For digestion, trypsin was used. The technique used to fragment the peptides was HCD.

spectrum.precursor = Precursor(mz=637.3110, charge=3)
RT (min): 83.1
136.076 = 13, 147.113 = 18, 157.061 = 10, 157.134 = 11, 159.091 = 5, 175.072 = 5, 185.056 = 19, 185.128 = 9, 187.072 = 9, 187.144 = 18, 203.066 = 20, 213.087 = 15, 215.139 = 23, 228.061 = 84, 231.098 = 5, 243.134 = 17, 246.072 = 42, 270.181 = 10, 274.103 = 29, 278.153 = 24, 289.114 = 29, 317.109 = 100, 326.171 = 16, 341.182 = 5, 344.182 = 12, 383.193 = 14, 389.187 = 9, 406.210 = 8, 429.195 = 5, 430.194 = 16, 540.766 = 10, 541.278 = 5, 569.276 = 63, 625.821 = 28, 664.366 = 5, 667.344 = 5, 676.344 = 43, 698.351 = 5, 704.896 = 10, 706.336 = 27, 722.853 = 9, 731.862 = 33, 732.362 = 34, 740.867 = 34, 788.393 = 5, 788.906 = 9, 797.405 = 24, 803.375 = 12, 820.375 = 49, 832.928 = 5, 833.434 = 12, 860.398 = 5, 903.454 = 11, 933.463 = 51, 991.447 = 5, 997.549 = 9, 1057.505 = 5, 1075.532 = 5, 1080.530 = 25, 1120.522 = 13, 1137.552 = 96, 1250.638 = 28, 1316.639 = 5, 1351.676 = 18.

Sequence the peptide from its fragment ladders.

For precursor m/z 637.3110 and charge 3+: neutral mass 1908.911 Da.

Beginning at water plus a proton (19.018), read the y ions from the C-terminus:
y1 147.113: +128.095 = K
y2 278.153: +131.040 = M
y3 406.210: +128.057 = Q
y4 569.276: +163.066 = Y
y5 706.336: +137.060 = H
y6 820.375: +114.039 = N
y7 933.463: +113.088 = L/I
y8 1080.530: +147.067 = F
y9 1137.552: +57.022 = G
y10 1250.638: +113.086 = L/I
y11 1351.676: +101.038 = T
Interval from the last y ion to the full peptide (MH+): 558.24 = residues not identified by this step

b fragments, read from the N-terminus, starting with one proton (1.007):
b2 246.072: +245.065 = maybe M + N; order not shown
b3 317.109: +71.037 = A
b4 430.194: +113.085 = L/I

b 430.194 plus y 1351.676 differs from the neutral mass plus two protons by 129.06 = E

So far the sequence reads <245.065>ALETLGFLNHYQMK, with masses in place of the unread parts. L = Leu or Ile.

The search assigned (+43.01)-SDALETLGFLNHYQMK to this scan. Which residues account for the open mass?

(+43.01)-SD weighs 245.065, for the gap of 245.065.
The peptide's calculated mass is 1908.904 Da.

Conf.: high, 99%
Assigned peaks:
* 136.076 = immonium Y
* 147.113 = y1
* 157.134 = internal-AL-CO
* 185.128 = internal-AL
* 187.072 = internal-DA
* 187.144 = internal-TL-CO
* 213.087 = internal-ET-H2O
* 215.139 = internal-TL
* 228.061 = b2-H2O
* 231.098 = internal-ET
* 243.134 = internal-LE
* 246.072 = b2
* 278.153 = y2
* 289.114 = a3
* 317.109 = b3
* 326.171 = internal-LET-H2O
* 344.182 = internal-LET
* 389.187 = y3-NH3
* 406.210 = y3
* 429.195 = internal-DALE
* 430.194 = b4
* 540.766 = y8 2+
* 569.276 = y4
* 625.821 = y10 2+
* 667.344 = y11-H2O 2+
* 676.344 = y11 2+
* 706.336 = y5
* 731.862 = y12-H2O 2+
* 732.362 = y12-H2O 2+ iso1
* 740.867 = y12 2+
* 797.405 = y13 2+
* 820.375 = y6
* 832.928 = y14 2+
* 933.463 = y7
* 1080.530 = y8
* 1120.522 = y9-NH3
* 1137.552 = y9
* 1250.638 = y10
* 1351.676 = y11